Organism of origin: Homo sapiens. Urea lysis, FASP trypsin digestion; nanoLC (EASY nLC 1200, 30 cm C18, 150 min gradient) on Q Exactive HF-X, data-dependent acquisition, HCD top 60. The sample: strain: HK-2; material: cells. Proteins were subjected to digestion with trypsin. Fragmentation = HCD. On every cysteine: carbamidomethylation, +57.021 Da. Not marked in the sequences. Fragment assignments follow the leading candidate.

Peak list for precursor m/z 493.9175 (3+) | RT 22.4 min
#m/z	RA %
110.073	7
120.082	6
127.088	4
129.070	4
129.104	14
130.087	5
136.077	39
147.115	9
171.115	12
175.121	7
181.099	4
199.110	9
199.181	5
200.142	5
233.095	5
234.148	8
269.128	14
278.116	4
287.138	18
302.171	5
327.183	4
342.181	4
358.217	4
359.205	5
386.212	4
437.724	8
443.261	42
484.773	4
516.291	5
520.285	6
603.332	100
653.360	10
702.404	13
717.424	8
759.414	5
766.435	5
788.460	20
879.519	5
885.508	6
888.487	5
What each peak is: y1 175.121 | y4 516.291 | y5 653.360 | y5 2+ 327.183 | y6 766.435 | y7 879.519 | y8 2+ 520.285 | b2 278.116 | int NVQ 342.181 | imm(H) 110.073 | imm(Y) 136.077
Assignment: YNYCLIHNVQR
P(correct): 0.95
Modifications: only the fixed ones
Molecular formula: C65H98N20O18S
Theoretical neutral mass: 1478.7089 Da
Precursor mass error: +14.7 ppm
Share of listed intensity explained: 21%
Cleavages seen: 7 of 10
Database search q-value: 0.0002
Protein match: Peptidyl-prolyl cis-trans isomerase-like 4 (PPIL4, Q8WUA2)
Location: 37-47
Species: Homo sapiens
Cleavage: one end was not made by the enzyme
Order not shown by the fragments: Y1-N2, N8-Q10